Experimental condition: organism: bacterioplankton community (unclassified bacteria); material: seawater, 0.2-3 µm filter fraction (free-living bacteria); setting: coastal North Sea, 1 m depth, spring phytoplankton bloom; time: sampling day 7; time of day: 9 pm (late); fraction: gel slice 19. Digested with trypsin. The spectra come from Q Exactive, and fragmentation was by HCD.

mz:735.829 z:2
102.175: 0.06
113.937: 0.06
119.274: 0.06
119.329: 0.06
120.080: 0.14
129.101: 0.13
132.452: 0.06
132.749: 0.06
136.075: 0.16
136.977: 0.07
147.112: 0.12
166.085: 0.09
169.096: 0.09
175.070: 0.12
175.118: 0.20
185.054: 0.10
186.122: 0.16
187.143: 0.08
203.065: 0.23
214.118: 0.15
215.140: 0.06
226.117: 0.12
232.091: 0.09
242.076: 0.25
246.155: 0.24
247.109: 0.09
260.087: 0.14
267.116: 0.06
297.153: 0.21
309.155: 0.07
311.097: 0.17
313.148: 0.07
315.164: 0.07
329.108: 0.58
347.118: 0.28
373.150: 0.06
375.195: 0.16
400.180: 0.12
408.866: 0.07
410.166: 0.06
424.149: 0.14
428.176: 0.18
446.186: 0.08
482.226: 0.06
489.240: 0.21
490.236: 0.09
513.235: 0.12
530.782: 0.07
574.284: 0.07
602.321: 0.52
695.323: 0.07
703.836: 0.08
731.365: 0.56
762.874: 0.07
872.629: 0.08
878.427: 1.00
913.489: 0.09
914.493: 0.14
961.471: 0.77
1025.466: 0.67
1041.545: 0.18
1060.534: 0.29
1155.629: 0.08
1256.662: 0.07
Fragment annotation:
y1: 175.118
y2: 246.155
y3: 375.195
y4: 489.240
y5: 602.321
y6: 731.365
y7: 878.427
y8: 1025.466
y8^2+: 513.235
b2: 203.065
b3: 260.087
b4: 347.118
b5: 446.186
y8-CH4SO: 961.471
y9-CH4SO: 1060.534
b2-H2O: 185.054
b3-H2O: 242.076
b4-H2O: 329.108
b5-H2O: 428.176
a2: 175.070
a3: 232.091
internal VM[Oxidation]: 247.109
internal M[Oxidation]FE: 424.149
imm F: 120.080
Assignment: DSGSVM[Oxidation]FELNEAR
Estimated confidence: almost certain
Alternative assignments: none close
Chemical formula: C60H95N17O24S; Backbone bonds with an ion: 11 of 12; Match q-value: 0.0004; Neutral mass: 1469.643 Da; Order taken from the database: D1-S2